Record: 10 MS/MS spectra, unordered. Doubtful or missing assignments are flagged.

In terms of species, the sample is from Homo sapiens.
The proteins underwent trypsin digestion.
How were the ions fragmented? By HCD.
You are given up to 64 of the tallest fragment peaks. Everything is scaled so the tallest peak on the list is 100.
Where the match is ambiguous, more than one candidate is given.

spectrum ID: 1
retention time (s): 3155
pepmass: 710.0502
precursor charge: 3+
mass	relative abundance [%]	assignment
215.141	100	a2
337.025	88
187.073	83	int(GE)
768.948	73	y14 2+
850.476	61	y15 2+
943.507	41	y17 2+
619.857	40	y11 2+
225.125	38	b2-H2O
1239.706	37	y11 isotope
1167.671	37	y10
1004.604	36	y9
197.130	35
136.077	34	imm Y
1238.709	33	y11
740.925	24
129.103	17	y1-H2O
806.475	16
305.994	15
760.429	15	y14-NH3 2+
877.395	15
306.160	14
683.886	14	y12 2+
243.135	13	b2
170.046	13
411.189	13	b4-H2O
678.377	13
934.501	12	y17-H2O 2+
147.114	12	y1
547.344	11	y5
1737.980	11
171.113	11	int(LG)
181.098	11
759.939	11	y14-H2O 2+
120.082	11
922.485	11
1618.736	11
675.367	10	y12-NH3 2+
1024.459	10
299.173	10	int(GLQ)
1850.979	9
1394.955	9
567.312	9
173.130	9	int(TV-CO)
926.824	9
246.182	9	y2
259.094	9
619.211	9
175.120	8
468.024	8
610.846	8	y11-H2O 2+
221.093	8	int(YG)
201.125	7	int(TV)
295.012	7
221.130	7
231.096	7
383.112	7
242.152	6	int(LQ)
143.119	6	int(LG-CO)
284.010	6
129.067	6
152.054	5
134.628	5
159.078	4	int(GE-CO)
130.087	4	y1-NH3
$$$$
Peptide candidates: {"ELGEYGLQAYTEVKTVTVK": 0.99}
Protein's organism: Homo sapiens

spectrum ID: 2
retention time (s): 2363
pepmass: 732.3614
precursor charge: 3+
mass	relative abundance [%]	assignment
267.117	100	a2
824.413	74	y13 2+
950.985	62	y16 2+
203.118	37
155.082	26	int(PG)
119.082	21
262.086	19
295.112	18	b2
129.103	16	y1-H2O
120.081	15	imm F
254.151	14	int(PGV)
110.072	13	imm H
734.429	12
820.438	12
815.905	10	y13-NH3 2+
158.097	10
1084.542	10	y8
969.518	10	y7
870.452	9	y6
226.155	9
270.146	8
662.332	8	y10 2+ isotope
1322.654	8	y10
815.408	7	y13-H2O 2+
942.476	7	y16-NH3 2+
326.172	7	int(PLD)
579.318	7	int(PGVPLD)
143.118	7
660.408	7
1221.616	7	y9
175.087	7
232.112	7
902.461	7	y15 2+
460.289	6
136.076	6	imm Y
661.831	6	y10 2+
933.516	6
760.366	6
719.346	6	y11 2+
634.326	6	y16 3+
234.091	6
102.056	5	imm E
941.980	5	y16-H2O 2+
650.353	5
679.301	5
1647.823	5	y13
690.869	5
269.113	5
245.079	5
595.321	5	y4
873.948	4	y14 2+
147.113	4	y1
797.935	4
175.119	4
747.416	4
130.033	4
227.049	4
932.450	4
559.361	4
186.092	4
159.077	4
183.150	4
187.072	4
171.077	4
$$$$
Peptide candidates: {"M(ox)FPGVPLDTHDVFQYREK": 0.99}
Protein's organism: Homo sapiens

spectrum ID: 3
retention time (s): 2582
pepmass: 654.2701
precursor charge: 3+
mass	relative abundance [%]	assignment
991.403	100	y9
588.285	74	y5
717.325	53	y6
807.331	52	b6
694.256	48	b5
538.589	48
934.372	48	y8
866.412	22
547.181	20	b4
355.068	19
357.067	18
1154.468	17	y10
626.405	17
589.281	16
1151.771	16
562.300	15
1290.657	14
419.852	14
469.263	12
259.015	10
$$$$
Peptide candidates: {"QC(cam)EEFIYGGC(cam)EGNQNR": 0.90}
Protein's organism: Homo sapiens

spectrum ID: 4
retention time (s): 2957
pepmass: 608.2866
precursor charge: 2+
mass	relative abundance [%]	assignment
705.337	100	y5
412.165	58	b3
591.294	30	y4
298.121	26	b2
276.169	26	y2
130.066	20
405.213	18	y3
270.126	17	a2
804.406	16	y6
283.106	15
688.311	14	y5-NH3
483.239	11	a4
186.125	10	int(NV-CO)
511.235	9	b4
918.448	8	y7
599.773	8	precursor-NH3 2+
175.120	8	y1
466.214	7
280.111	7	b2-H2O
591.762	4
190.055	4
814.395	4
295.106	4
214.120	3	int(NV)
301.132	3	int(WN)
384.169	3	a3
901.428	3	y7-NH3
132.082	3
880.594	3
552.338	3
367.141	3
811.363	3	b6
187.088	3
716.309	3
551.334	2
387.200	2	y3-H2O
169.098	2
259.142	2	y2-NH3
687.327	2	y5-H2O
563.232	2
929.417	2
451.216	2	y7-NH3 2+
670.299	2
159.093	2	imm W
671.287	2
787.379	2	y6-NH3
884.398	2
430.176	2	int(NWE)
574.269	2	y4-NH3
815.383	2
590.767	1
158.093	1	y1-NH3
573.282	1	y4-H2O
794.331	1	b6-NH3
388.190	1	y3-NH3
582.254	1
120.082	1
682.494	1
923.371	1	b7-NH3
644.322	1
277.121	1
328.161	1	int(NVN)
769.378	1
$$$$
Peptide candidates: {"(pyro)-QWNVNWETR": 0.99}
Protein's organism: Homo sapiens

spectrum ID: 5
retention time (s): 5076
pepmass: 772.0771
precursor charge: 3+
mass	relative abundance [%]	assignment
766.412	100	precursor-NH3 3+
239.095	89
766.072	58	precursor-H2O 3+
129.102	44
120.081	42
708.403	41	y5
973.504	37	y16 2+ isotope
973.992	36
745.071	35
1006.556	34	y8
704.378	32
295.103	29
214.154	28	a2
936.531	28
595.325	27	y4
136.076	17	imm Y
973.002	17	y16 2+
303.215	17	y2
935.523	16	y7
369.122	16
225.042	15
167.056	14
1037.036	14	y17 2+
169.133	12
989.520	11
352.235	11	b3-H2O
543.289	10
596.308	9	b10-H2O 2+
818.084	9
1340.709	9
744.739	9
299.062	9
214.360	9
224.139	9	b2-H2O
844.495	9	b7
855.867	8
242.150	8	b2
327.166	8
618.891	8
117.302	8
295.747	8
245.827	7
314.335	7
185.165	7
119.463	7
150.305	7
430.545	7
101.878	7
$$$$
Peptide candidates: {"QIKPYTLMSM(ox)VANLLYEKR": 0.55, "QIKPYTLM(ox)SMVANLLYEKR": 0.35}
Protein's organism: Homo sapiens

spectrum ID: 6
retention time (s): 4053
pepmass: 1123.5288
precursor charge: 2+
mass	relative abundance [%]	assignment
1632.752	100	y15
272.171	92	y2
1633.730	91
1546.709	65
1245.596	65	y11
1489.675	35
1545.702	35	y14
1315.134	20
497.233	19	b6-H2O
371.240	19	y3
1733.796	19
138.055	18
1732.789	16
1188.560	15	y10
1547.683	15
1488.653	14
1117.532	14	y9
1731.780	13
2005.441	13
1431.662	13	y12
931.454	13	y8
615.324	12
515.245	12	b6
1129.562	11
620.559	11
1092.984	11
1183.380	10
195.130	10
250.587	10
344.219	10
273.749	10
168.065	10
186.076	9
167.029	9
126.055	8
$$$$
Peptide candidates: {"GLSEGAVSGGWGAWENSTEVPR": 0.90}
Protein's organism: Homo sapiens

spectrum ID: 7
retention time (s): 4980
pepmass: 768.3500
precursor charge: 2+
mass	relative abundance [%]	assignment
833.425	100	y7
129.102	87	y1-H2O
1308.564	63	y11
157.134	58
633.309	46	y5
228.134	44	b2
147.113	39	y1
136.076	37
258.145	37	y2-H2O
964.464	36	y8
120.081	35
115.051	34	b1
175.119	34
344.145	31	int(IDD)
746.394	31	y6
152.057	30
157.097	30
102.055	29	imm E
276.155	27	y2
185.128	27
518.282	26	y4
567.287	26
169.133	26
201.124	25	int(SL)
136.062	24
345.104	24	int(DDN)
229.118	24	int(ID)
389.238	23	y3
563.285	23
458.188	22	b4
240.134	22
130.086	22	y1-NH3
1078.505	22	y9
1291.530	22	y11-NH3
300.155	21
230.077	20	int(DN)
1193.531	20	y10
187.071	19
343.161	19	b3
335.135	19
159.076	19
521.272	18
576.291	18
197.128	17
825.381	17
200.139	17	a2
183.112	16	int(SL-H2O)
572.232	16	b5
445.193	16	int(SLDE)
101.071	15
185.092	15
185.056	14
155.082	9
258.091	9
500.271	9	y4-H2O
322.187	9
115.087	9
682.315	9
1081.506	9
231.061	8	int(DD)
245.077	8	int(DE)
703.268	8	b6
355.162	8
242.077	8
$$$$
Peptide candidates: {"(carb)-AIDDNMSLDEIEK": 0.99}
Protein's organism: Homo sapiens

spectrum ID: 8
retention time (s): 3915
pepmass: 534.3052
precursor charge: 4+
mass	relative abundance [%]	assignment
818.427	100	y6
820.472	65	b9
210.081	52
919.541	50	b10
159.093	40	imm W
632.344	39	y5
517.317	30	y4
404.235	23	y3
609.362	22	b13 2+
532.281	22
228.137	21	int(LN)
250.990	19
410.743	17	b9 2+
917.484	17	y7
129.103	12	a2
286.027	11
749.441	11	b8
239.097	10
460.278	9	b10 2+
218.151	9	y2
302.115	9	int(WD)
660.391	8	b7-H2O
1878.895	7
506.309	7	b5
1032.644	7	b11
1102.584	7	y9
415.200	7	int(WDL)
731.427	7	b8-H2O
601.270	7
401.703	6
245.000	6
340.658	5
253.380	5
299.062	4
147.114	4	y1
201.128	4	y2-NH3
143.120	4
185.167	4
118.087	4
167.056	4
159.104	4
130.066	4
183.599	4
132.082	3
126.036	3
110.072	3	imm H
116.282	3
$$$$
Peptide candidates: {"GVVHLATAAVLNAVWDLWAK": 0.99}
Protein's organism: Homo sapiens

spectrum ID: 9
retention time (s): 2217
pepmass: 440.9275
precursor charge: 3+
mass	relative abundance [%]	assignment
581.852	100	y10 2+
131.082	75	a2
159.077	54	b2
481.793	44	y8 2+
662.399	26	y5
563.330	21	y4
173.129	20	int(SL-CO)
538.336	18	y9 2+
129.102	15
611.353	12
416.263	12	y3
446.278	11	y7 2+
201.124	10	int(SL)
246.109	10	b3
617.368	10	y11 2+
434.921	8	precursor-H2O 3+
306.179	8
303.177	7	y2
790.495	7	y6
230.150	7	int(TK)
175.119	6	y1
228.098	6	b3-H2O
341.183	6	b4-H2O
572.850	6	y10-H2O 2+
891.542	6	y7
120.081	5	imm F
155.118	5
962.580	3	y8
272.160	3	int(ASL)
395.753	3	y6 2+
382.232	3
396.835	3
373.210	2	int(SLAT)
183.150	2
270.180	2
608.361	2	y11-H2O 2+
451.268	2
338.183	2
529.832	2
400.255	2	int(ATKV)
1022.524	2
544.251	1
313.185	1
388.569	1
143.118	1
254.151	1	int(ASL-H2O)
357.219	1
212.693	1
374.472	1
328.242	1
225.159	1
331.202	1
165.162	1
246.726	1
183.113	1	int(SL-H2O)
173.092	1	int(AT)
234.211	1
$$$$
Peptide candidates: {"SASLATKVFIQR": 0.99}
Protein's organism: Homo sapiens

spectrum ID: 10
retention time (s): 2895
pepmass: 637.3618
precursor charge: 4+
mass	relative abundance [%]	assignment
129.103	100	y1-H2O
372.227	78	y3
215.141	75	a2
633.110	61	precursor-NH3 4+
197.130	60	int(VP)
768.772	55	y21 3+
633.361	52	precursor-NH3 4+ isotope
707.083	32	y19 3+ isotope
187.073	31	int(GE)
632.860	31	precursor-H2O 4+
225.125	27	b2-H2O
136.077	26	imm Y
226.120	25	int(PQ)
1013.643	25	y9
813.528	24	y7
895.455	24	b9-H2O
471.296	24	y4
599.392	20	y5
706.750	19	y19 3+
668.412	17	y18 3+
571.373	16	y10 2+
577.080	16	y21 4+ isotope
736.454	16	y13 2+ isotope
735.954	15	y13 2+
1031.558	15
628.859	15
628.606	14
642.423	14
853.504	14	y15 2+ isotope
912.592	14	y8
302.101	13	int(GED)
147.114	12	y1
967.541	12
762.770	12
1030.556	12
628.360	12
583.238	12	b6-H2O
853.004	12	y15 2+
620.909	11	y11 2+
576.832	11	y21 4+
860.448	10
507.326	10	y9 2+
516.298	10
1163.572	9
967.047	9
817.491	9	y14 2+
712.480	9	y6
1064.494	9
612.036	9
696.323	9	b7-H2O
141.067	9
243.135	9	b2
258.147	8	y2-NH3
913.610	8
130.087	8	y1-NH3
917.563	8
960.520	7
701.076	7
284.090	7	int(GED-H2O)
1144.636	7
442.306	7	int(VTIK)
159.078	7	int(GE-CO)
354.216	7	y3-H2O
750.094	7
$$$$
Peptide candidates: {"ELGEDGLKAYTEVKTVTIKVPQK": 0.99}
Protein's organism: Homo sapiens